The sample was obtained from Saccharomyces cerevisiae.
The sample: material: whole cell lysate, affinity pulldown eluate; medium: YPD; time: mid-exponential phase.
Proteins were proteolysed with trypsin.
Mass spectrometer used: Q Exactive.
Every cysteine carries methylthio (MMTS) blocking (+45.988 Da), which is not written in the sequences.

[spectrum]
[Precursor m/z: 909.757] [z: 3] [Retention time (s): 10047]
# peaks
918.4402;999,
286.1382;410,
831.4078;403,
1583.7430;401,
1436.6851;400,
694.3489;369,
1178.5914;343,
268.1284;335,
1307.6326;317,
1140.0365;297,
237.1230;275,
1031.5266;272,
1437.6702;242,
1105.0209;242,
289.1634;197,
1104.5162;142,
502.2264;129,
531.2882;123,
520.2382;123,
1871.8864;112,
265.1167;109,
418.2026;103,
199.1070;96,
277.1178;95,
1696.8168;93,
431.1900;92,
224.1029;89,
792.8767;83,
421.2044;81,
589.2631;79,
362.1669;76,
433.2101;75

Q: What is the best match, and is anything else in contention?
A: SPTYASSYSSLFEEFISHYLENR - very high

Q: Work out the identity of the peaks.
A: 289.1634: y2+; 418.2026: y3+; 531.2882: y4+; 694.3489: y5+; 831.4078: y6+; 918.4402: y7+; 1031.5266: y8+; 1178.5914: y9+; 1307.6326: y10+; 1436.6851: y11+; 1583.7430: y12+; 1696.8168: y13+; 1104.5162: y18++; 1140.0365: y19++; 286.1382: b3+; 520.2382: b5+; 268.1284: b3-H2O+; 431.1900: b4-H2O+; 502.2264: b5-H2O+; 589.2631: b6-H2O+; 199.1070: internal PT; 237.1230: internal TY-CO; 265.1167: internal TY; 277.1178: internal FE; 362.1669: internal PTY; 433.2101: internal PTYA; 1105.0209: y18++ M+1

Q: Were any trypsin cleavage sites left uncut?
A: No missed cleavages.

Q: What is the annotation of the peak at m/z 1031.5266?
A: You are looking at y8+ at m/z 1031.5266, which corresponds to the last 8 residues (ISHYLENR), charge 1+.

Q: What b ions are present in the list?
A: b3 and b5.

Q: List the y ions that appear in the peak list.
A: y2, y3, y4, y5, y6, y7, y8, y9, y10, y11, y12, y13, y18 and y19.